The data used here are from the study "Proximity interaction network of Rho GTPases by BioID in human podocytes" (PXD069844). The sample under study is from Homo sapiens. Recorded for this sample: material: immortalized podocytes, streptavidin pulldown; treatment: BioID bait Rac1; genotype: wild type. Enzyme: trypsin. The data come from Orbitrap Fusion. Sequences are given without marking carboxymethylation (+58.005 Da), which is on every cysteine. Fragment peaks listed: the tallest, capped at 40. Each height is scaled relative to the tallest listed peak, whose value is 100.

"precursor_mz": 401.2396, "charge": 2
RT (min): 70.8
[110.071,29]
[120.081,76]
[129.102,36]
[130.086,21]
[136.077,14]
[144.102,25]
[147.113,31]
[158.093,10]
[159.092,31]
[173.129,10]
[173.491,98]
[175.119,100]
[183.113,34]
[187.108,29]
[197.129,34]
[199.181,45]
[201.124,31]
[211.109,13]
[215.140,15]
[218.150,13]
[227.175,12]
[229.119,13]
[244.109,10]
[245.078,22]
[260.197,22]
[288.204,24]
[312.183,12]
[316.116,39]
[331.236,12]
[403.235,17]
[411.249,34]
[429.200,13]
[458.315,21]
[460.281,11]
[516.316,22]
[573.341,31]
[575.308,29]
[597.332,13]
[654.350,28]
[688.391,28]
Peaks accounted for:
199.18 → a2
129.10 → y1-H2O
147.11 → y1
575.31 → y5
688.39 → y6
260.20 → y2
130.09 → y1-NH3
227.18 → b2
331.24 → y3
460.28 → y4
Putative peptide: LLDEALK [0.98]
Explained intensity: 22%
Stretches of unproven order: none